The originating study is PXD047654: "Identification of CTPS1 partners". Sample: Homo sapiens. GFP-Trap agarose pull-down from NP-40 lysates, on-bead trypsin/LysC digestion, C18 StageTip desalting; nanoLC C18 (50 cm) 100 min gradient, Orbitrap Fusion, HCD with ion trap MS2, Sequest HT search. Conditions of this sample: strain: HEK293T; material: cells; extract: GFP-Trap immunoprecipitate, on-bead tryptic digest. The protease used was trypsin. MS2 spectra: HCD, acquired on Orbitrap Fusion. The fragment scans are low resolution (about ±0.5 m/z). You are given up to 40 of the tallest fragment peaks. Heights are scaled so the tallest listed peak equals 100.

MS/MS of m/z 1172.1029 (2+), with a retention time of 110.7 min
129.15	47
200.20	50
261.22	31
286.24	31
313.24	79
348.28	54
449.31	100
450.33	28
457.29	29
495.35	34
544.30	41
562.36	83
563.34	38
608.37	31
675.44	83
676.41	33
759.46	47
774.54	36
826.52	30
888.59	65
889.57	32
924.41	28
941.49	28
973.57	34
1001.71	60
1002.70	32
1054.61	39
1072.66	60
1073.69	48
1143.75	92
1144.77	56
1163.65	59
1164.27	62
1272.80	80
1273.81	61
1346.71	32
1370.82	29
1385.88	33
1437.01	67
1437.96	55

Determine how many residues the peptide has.
Peptide length = 22 residues.

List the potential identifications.
QALMDNGNNLEAALNVLLTSNK
Reliability: 99%

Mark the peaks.
| m/z | ion |
|---|---|
| 261.22 | y2 +NK |
| 348.28 | y3 +S |
| 449.31 | y4 +T |
| 562.36 | y5 +L |
| 675.44 | y6 +L |
| 774.54 | y7 +V |
| 888.59 | y8 +N |
| 1001.71 | y9 +L |
| 1072.66 | y10 +A |
| 1143.75 | y11 +A |
| 1272.80 | y12 +E |
| 1385.88 | y13 +L |
| 200.20 | b2 +QA |
| 313.24 | b3 +L |
| 129.15 | y1-H2O |
| 826.52 | b8-H2O |
| 941.49 | b9-NH3 |
| 450.33 | y4 isotope |
| 563.34 | y5 isotope |
| 676.41 | y6 isotope |
| 889.57 | y8 isotope |
| 1002.70 | y9 isotope |
| 1073.69 | y10 isotope |
| 1144.77 | y11 isotope |
| 1273.81 | y12 isotope |

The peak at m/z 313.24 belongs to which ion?
m/z 313.24 is assigned as b3, that is, the first 3 residues (QAL), charge 1+.

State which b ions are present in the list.
b2 and b3.